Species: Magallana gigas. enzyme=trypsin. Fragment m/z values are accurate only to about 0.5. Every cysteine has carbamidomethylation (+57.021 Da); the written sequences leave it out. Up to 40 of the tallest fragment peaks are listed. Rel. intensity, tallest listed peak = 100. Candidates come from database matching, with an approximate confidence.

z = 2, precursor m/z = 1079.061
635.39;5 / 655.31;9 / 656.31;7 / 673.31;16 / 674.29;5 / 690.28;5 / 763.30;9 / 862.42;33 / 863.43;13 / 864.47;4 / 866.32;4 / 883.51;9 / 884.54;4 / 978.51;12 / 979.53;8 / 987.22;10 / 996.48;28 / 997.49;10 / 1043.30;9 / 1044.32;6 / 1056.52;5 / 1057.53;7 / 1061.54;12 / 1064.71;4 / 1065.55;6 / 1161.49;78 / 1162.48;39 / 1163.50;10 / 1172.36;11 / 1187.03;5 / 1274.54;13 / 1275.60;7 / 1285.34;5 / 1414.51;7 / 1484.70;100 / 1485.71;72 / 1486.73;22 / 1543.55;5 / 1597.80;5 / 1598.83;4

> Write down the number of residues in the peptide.
19 amino acid residues.

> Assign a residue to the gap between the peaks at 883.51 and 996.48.
The spacing comes out at 112.97. That corresponds to leucine or isoleucine (L/I), residue mass 113.08.

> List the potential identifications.
AICQSLPLLSPDVQTDIMR (near certain)

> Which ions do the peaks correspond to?
y5 at 635.39, b6-H2O at 655.31, b6 at 673.31, b6 M+1 at 674.29, y6 at 763.30, y7 at 862.42, y7 M+1 at 863.43, b8-NH3 at 866.32, b8 at 883.51, b8 M+1 at 884.54, b9-H2O at 978.51, y17^2+ at 987.22, b9 at 996.48, b9 M+1 at 997.49, y18^2+ at 1043.30, y9-H2O at 1056.52, y9-NH3 at 1057.53, b10-H2O at 1065.55, y10 at 1161.49, y10 M+1 at 1162.48, y11 at 1274.54, y11 M+1 at 1275.60, y13 at 1484.70, y13 M+1 at 1485.71, y14 at 1597.80, y14 M+1 at 1598.83

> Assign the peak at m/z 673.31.
You are looking at b6 at m/z 673.31, which corresponds to the first 6 residues (AICQSL), charge 1+.

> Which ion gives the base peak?
Ion: y13. m/z: 1484.70. Corresponds to the last 13 residues (PLLSPDVQTDIMR), charge 1+.